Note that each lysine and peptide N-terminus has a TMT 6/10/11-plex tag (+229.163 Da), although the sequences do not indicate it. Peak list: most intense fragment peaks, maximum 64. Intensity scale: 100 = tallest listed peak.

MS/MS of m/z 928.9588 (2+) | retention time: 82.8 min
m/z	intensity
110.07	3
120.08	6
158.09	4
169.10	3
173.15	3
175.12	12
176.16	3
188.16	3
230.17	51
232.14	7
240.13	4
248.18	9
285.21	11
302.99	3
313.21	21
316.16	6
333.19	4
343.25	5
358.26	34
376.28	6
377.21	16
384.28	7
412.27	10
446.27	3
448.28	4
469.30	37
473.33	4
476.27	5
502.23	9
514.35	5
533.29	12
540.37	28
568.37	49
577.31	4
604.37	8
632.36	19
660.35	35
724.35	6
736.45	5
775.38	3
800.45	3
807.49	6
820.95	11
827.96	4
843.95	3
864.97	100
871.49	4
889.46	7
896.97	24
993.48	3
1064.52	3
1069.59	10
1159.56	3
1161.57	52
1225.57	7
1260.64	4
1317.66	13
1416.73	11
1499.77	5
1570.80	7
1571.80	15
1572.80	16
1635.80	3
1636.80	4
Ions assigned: imm(F) at 120.08, y1-NH3 at 158.09, y1 at 175.12, intact tag at 230.17, y2 at 232.14, y3-NH3 at 316.16, y3 at 333.19, b1 at 377.21, b2-CH4SO at 412.27, y4 at 446.27, a2 at 448.28, b3-CH4SO at 469.30, b2 at 476.27, b3 at 533.29, b4-CH4SO at 568.37, y5 at 577.31, a4 at 604.37, b4 at 632.36, y6-CH4SO at 660.35, y6 at 724.35, b6-CH4SO at 736.45, y7-CH4SO at 775.38, b6 at 800.45, b7-CH4SO at 807.49, b7 at 871.49, prec-CH4SO^2+ at 896.97, y9-CH4SO at 993.48, y10-CH4SO at 1064.52, b9-CH4SO at 1069.59, y11-CH4SO at 1161.57, y11 at 1225.57, y12-CH4SO at 1260.64, y13-CH4SO at 1317.66, y14-CH4SO at 1416.73
Rank 1: M[Oxidation]VGVPAAFDM[Oxidation]MLTGR
Confidence: 95%
Modified residues: oxidation on M1 and oxidation on M10
Formula: C77[13C]4H134N19[15N]O23S3
Theoretical neutral mass: 1855.9197 Da
Error: -9.0 ppm
Cleavages seen: 12 of 14
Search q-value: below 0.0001
Stretches of unproven order: P5-A6, F8-D9

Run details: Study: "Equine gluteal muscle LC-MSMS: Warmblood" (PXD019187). The sample originates from Equus caballus. The study asks which molecular changes drive myofibrillar myopathy (MFM) in Warmblood horses. Gluteus medius biopsies from 5 MFM and 4 control Warmblood horses were profiled by TMT10 quantitative proteomics alongside a separate mRNA-seq dataset. Experimental condition: strain: Warmblood; material: gluteus medius muscle; mixed groups: myofibrillar myopathy and control horses in one TMT10 set; extract: RIPA buffer protein extract, tryptic peptides. Proteins were cut into peptides with trypsin. Spectrometer: Q Exactive HF.